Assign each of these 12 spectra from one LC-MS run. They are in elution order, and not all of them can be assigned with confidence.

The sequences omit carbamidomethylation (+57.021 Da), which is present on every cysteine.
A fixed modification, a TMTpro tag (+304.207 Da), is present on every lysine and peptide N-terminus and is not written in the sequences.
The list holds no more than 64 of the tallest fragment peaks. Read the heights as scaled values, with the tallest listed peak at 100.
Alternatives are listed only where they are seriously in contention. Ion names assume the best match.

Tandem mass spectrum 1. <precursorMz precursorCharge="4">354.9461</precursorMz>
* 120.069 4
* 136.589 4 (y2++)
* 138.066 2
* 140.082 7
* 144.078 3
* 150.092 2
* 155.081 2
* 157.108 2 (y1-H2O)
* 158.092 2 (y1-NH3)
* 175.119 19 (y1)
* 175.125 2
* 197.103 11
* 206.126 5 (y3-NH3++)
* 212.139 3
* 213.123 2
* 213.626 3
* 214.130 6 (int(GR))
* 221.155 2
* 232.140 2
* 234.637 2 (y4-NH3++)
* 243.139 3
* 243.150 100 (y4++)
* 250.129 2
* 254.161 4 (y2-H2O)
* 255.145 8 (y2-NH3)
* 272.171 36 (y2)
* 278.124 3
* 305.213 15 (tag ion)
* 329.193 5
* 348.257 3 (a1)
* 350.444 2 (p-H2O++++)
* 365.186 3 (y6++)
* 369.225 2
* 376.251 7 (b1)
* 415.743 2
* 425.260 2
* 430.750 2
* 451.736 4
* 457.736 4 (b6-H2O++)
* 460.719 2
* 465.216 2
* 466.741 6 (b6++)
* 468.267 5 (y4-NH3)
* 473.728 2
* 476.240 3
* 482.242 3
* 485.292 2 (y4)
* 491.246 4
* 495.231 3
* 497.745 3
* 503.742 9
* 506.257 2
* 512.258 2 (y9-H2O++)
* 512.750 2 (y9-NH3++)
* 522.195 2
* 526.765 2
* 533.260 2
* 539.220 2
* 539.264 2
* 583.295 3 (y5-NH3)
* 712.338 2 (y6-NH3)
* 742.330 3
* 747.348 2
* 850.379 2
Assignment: ASS(-h2o)REDGRPR
ID confidence: tentative
Not ruled out: AS(-h2o)SREDGRPR, tentative
These differ only in where the modification sits.

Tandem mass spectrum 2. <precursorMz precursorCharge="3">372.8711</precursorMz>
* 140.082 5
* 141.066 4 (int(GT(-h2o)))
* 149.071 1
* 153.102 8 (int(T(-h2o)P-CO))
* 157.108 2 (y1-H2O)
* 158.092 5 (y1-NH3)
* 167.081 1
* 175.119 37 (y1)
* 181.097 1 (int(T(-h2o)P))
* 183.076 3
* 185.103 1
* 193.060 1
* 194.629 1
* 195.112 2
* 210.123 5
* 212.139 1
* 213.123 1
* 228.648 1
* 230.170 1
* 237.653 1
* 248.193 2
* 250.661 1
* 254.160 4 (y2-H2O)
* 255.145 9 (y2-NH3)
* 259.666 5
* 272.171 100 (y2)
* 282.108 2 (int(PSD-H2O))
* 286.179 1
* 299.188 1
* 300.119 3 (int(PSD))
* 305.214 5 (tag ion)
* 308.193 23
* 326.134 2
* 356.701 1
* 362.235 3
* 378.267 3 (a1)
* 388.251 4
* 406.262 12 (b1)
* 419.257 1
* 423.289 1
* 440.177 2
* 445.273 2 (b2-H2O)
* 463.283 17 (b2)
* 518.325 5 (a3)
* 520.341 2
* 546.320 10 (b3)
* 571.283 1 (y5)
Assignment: TGT(-h2o)PSDPR
ID confidence: fairly confident
Error: +1.7 ppm

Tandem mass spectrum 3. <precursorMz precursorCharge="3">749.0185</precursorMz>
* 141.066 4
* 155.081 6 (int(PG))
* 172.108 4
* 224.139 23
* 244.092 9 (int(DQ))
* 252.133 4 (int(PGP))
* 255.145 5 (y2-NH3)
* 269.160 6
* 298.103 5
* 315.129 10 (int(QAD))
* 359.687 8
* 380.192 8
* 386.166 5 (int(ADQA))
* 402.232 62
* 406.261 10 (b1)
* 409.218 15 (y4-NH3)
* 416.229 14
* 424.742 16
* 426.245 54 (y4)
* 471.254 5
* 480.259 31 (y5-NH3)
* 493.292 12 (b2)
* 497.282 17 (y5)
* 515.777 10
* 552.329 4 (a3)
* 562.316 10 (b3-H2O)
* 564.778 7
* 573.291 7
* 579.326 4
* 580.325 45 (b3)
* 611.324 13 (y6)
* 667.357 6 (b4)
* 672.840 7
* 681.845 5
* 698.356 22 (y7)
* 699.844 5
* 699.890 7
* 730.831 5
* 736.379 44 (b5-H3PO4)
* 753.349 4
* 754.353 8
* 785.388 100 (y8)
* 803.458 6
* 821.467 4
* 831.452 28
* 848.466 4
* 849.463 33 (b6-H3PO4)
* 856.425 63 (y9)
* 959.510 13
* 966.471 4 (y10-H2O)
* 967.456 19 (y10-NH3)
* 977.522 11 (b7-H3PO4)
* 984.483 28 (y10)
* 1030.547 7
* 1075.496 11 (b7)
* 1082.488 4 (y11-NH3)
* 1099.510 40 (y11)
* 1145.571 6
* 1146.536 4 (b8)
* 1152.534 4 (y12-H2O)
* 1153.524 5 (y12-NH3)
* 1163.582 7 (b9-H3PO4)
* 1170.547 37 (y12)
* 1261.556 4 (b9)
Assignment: TSSSS(ph)LQADQASSNAPGPR
ID confidence: confident
Error: -0.3 ppm
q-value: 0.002

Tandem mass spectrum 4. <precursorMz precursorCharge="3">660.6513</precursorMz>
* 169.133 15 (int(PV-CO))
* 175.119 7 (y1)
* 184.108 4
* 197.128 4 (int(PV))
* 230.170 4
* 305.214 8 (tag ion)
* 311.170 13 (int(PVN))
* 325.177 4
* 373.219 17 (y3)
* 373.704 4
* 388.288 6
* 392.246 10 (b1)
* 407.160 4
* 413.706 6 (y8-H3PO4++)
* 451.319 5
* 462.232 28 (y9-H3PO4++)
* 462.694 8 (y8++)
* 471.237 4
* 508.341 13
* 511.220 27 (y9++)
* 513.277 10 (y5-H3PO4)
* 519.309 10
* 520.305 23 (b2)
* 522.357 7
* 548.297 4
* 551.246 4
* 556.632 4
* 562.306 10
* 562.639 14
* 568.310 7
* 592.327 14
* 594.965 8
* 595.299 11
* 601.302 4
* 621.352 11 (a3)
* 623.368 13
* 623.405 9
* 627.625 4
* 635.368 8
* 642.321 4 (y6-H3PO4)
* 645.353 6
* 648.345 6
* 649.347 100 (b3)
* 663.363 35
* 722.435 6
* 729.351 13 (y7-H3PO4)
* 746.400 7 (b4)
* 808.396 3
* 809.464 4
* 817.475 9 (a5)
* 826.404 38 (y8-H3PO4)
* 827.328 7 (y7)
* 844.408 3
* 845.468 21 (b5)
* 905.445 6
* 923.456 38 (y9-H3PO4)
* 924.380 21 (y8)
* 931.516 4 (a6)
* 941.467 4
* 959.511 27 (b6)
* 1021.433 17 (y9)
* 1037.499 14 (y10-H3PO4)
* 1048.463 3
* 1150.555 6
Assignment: SQEPVNPPSEAS(ph)PTR
ID confidence: confident
Error: -0.1 ppm
Specificity: one end was not made by the enzyme

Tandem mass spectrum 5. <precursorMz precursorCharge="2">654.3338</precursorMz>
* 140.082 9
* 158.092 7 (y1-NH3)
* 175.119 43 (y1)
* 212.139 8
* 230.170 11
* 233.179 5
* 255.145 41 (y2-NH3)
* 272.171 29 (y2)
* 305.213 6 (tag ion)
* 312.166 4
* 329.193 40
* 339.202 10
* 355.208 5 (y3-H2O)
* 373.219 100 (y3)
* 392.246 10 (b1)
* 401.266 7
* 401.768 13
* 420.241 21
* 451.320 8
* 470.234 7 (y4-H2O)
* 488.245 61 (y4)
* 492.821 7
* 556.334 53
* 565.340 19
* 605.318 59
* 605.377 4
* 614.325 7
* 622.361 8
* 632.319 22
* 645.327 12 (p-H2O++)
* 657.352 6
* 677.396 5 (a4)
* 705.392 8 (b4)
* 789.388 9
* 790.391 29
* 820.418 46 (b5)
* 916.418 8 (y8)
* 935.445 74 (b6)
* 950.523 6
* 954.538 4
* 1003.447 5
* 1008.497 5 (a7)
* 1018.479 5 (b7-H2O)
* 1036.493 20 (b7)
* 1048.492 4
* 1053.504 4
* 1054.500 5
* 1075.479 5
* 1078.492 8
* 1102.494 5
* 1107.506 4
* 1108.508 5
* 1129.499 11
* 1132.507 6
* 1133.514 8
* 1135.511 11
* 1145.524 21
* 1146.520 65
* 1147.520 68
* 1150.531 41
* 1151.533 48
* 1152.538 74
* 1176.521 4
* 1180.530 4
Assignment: SMS(-h2o)IDDTPR
ID confidence: leaning

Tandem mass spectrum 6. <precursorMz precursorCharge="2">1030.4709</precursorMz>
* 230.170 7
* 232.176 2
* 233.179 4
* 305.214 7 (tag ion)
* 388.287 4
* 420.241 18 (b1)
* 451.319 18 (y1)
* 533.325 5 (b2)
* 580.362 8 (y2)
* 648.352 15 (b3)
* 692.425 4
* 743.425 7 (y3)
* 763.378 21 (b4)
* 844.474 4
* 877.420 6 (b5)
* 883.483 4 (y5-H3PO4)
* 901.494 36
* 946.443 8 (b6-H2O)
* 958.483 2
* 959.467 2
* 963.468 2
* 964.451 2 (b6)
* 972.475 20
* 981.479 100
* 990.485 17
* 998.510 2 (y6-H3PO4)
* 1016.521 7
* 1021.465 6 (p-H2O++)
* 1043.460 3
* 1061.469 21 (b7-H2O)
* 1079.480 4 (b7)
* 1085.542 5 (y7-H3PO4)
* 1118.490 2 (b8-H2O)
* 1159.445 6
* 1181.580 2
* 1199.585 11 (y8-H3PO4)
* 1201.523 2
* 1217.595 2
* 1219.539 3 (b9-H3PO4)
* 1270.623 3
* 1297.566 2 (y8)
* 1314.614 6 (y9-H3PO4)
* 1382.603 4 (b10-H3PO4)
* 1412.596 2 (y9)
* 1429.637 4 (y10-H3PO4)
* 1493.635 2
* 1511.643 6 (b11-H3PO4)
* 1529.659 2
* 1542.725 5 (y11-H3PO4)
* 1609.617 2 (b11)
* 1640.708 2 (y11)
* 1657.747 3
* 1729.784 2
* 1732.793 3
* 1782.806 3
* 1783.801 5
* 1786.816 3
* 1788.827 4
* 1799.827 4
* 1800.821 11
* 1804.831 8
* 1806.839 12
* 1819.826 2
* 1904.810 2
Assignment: DIDDNSN(deam)GT(ph)YEK
ID confidence: fairly confident
Error: -0.4 ppm

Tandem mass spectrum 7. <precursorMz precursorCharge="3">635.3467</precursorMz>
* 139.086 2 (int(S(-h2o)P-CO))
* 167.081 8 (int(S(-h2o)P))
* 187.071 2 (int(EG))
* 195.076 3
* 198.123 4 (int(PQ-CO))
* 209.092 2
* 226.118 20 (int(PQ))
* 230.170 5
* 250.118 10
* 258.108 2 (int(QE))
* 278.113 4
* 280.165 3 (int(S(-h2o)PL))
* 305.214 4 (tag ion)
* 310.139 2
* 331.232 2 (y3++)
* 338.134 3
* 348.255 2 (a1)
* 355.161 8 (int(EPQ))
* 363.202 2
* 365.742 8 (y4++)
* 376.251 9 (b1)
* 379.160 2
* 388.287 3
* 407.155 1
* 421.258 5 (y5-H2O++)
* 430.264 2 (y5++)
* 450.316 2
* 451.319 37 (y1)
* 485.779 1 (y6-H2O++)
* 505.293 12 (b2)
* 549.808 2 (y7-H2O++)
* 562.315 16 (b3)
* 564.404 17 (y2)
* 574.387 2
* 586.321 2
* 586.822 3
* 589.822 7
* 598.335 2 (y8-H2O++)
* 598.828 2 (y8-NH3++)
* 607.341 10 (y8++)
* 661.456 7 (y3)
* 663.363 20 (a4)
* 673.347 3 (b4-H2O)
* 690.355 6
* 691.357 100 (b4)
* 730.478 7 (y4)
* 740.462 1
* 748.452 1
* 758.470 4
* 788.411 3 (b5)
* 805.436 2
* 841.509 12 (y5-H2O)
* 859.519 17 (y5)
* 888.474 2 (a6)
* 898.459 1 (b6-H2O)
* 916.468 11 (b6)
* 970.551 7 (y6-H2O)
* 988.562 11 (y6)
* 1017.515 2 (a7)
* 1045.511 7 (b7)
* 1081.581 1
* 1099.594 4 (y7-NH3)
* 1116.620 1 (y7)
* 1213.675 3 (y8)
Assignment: AEGEPQEES(-h2o)PLK
ID confidence: fairly confident
Error: -0.1 ppm
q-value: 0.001

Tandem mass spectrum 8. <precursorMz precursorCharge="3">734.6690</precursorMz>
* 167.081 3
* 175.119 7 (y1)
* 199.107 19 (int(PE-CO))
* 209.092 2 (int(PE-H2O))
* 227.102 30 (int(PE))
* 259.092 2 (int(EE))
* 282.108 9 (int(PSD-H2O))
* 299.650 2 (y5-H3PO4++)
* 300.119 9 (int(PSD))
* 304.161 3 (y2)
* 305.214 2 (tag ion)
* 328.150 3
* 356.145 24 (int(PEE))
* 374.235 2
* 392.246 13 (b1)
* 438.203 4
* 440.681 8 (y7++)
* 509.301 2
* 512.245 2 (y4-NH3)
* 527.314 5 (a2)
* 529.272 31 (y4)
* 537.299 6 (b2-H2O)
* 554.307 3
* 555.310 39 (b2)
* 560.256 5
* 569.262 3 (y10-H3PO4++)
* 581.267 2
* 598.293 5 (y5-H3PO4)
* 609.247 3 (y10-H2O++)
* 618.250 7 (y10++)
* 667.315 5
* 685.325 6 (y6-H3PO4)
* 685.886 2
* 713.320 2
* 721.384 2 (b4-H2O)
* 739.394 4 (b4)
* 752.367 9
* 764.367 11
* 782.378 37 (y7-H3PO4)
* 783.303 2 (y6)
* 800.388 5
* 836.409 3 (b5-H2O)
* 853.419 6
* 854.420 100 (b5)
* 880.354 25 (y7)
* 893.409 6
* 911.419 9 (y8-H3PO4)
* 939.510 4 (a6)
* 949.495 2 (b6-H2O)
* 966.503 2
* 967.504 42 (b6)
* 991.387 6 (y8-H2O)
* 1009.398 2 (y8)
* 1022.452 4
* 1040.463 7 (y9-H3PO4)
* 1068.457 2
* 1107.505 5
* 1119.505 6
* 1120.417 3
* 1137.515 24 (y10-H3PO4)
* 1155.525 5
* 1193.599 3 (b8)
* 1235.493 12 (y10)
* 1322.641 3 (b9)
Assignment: SYPSDLPEEPSS(ph)PQER
ID confidence: confident
Error: +0.1 ppm
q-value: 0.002
Specificity: one end was not made by the enzyme

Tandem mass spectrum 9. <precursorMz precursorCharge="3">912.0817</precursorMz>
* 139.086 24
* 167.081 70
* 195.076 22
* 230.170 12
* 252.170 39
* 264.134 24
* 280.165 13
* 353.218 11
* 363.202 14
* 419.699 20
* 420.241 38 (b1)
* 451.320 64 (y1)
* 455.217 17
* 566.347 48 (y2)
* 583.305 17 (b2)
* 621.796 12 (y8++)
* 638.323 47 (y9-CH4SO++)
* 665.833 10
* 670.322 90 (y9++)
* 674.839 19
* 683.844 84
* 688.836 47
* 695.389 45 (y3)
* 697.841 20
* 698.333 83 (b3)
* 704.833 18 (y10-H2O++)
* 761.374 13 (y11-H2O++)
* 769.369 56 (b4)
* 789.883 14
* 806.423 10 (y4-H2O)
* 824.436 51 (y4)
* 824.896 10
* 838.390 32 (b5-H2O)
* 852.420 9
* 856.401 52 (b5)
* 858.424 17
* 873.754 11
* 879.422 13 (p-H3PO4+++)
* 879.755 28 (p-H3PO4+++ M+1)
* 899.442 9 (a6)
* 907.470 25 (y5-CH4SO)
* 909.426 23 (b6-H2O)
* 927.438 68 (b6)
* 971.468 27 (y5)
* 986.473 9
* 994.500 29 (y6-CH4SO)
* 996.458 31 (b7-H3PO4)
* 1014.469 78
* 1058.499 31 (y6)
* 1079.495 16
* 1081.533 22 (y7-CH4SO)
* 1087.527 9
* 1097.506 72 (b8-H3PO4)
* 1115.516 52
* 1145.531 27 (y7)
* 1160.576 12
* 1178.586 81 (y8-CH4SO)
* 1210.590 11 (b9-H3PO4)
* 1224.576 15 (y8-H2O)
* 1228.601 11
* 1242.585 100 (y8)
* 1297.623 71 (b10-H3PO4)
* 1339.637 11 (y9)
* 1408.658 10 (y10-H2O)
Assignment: DYN(deam)ASAS(ph)TISPPSSM(ox)EEDK
ID confidence: fairly confident
Error: +0.3 ppm

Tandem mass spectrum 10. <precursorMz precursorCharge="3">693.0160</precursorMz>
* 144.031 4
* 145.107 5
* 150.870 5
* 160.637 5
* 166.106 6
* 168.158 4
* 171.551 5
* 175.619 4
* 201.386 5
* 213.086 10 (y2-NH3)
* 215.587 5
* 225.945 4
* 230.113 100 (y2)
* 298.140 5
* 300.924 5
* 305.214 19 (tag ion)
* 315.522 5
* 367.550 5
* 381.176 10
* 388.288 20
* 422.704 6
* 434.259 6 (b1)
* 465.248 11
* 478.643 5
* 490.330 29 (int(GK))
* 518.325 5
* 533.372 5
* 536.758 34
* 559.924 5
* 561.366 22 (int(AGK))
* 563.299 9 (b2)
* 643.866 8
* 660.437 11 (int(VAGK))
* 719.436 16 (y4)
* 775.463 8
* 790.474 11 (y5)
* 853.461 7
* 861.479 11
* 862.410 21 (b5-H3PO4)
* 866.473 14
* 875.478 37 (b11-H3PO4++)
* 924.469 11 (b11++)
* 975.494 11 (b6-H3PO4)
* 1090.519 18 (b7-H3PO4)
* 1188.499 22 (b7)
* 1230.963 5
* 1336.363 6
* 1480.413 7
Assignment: EEETS(ph)IDVAGKPN
ID confidence: tentative
Not ruled out: EEET(ph)SIDVAGKPN, tentative
These differ only in where the modification sits.

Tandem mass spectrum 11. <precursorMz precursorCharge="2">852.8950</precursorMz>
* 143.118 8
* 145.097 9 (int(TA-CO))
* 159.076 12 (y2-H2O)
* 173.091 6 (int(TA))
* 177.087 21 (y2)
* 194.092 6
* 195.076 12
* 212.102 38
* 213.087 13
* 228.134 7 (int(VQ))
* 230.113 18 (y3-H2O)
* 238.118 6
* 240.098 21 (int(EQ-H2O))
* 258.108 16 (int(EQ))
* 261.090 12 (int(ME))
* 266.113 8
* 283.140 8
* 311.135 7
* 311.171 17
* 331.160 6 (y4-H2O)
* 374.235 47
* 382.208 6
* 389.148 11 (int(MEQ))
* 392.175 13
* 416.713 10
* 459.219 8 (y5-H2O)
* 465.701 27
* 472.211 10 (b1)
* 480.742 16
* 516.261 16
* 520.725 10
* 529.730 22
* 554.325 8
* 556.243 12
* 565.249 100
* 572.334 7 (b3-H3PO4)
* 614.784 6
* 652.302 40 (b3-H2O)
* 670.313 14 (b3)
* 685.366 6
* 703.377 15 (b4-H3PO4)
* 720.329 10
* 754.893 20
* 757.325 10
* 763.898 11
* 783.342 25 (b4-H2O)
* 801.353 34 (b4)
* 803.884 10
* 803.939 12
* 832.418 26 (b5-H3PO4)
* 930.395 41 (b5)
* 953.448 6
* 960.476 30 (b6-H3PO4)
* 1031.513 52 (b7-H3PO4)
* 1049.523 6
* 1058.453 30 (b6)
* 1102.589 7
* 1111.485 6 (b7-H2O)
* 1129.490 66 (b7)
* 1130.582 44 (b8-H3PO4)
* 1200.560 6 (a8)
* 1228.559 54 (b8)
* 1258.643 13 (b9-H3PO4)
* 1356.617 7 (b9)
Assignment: S(ph)PTMEQAVQTASA
ID confidence: confident
Error: -0.4 ppm
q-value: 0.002
Specificity: one end was not made by the enzyme

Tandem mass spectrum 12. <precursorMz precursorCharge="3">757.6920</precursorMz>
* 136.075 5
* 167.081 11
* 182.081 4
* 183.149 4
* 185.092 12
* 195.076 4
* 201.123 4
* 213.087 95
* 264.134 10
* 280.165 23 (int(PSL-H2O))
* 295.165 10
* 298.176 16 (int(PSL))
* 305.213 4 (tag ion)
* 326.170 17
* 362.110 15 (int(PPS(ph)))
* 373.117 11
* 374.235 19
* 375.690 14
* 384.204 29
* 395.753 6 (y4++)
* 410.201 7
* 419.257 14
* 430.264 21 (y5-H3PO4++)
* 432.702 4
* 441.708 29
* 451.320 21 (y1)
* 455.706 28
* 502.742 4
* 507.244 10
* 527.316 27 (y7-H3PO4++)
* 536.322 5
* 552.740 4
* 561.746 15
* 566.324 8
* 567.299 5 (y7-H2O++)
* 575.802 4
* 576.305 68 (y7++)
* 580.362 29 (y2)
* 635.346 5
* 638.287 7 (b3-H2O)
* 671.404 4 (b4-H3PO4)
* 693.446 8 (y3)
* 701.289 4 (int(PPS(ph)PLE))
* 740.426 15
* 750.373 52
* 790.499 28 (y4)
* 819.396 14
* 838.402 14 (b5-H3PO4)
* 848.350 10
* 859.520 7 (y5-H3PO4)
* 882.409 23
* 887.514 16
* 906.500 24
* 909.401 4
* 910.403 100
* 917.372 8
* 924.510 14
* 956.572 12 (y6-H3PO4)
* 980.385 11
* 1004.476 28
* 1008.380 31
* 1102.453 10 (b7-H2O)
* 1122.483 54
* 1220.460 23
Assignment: S(ph)PSLS(ph)PSPPS(ph)PLEK
ID confidence: fairly confident
Error: +0.3 ppm

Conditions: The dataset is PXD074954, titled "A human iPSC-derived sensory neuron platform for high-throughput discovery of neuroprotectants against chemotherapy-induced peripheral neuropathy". The sample was taken from Homo sapiens. The sample: run type: fraction series; extract: Fe-NTA phosphopeptide enrichment; fraction: 7. Digested with trypsin. The instrument in this experiment was Orbitrap Ascend; ions were fragmented by HCD.